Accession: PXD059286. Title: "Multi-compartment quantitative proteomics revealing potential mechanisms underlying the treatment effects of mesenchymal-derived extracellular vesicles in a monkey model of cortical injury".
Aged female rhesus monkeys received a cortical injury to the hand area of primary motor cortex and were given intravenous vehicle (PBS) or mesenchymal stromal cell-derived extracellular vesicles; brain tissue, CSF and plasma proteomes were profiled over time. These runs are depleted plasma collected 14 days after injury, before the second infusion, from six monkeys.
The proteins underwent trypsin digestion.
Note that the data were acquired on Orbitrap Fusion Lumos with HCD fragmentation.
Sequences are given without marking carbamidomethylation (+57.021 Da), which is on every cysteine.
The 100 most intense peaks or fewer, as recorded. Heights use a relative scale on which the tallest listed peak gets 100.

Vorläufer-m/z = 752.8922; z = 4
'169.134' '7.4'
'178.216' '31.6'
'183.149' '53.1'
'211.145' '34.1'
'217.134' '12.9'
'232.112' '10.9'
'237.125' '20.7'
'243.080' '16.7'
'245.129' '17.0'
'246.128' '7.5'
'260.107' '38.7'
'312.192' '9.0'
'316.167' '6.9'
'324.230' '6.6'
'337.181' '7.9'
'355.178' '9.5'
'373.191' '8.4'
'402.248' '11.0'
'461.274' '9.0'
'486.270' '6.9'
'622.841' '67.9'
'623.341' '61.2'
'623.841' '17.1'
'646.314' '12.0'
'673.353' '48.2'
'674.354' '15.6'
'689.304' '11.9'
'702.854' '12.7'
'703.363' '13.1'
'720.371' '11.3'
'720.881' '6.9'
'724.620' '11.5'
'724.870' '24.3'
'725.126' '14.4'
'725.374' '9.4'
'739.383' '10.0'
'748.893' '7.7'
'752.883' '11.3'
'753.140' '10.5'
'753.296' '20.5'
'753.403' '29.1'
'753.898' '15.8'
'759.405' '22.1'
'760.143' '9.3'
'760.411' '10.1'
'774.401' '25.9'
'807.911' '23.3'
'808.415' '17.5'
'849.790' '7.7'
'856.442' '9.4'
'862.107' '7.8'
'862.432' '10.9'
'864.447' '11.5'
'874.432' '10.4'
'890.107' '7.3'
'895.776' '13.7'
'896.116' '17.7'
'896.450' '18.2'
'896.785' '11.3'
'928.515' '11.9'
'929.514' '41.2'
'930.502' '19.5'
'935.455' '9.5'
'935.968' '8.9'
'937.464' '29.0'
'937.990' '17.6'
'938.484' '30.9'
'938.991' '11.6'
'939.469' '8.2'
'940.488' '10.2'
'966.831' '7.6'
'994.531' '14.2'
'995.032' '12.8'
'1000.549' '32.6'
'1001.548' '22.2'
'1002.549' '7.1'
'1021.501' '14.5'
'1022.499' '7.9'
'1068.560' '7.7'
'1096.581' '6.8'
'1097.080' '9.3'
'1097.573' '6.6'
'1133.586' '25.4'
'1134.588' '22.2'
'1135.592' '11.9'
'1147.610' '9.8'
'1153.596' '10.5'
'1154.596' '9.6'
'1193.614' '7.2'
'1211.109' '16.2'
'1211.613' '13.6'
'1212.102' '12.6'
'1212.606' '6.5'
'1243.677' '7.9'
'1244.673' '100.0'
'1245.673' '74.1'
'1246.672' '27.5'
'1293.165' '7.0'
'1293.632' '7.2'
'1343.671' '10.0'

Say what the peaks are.
461.27: y4
673.35: y6
337.18: y6++
774.40: y7
937.46: y8
1133.59: y10
739.38: y13++
807.91: y14++
864.45: y15++
937.99: y16++
994.53: y17++
1096.58: y19++
1153.60: y20++
1211.11: y21++
862.11: y22+++
895.78: y23+++
724.62: y25++++
211.15: b2
324.23: b3
703.36: b6
874.43: b8
1021.50: b9
938.48: b16++
1243.68: y11-H2O
183.15: a2
312.19: int PIT
674.35: y6 13C
724.87: y25++++ 13C
725.13: y25++++ 13C2
725.37: y25++++ 13C3
808.42: y14++ 13C
896.12: y23+++ 13C
896.45: y23+++ 13C2
896.79: y23+++ 13C3
938.99: b16++ 13C
995.03: y17++ 13C
1022.50: b9 13C
1097.08: y19++ 13C
1097.57: y19++ 13C2
1134.59: y10 13C
1135.59: y10 13C2
1211.61: y21++ 13C

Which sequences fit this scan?
1. IPITYDNGFLFIHTDKPVYTPDQSVK (prob. 99%)